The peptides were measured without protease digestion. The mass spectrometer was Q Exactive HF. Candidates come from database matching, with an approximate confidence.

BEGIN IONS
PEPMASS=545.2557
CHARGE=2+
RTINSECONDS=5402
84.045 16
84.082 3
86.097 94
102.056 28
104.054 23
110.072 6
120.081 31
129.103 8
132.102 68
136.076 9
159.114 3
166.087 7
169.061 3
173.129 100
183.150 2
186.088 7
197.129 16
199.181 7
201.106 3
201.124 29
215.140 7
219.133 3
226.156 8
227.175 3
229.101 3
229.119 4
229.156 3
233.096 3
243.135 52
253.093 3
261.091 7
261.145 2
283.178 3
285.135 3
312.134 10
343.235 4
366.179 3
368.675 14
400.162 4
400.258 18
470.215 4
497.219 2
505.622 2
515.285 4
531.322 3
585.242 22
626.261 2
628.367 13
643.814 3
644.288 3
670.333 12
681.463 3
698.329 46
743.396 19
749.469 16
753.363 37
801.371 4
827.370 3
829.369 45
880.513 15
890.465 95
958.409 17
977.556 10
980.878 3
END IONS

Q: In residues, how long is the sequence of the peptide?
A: Its length is 9 residues.

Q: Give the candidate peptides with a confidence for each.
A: GQFHDLMEL - 0.99

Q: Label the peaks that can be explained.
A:
84.045: imm. E-H2O
86.097: imm. L/I
102.056: imm. E
104.054: imm. M
110.072: imm. H
120.081: imm. F
132.102: y1
169.061: b2-NH3
186.088: b2
201.124: DL-CO internal
229.119: DL internal
233.096: ME-CO internal
243.135: y2-H2O
253.093: HD internal
261.091: ME internal
261.145: y2
285.135: FH internal
366.179: HDL internal
400.162: FHD internal
470.215: b4
497.219: HDLM internal
585.242: b5
670.333: a6
698.329: b6
801.371: a7
829.369: b7
958.409: b8

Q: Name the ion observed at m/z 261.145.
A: m/z 261.145 is assigned as y2, that is, the last 2 residues (EL), charge 1+.

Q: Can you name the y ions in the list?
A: y1 and y2.

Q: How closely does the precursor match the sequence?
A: The mass error is +0.7 ppm, as the calculated m/z is 545.2553.

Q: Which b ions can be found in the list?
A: b2, b4, b5, b6, b7 and b8.